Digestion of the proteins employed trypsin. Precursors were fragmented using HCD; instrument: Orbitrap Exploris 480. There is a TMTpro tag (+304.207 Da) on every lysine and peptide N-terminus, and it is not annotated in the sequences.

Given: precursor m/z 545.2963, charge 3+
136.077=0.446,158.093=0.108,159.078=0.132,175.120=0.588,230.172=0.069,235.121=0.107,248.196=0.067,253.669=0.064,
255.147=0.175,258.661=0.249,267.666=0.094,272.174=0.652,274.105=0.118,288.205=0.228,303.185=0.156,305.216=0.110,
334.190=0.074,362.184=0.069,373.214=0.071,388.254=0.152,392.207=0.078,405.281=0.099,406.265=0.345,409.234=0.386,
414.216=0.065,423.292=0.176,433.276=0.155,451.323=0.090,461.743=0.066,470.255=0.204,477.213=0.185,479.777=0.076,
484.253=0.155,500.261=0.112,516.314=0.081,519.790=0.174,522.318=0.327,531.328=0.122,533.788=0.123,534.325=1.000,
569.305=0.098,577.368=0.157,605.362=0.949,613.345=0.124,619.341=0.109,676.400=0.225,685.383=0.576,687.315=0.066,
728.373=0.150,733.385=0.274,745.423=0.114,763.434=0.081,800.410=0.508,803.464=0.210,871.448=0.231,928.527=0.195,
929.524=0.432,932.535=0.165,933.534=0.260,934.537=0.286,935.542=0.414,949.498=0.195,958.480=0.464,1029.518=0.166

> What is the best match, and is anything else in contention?
TQAASADYLHPR
Confidence: near certain, 99%

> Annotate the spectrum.
136.077 → immonium Y
158.093 → y(1)-NH3
159.078 → int AS
175.120 → y(1)
235.121 → int HP
255.147 → y(2)-NH3
272.174 → y(2)
274.105 → int SAD
305.216 → intact tag
392.207 → y(3)-NH3
406.265 → b(1)
409.234 → y(3)
414.216 → int YLH
516.314 → b(2)-H2O
522.318 → y(4)
534.325 → b(2)
577.368 → a(3)
605.362 → b(3)
676.400 → b(4)
685.383 → y(5)
745.423 → b(5)-H2O
763.434 → b(5)
800.410 → y(6)
871.448 → y(7)
949.498 → b(7)
958.480 → y(8)
1029.518 → y(9)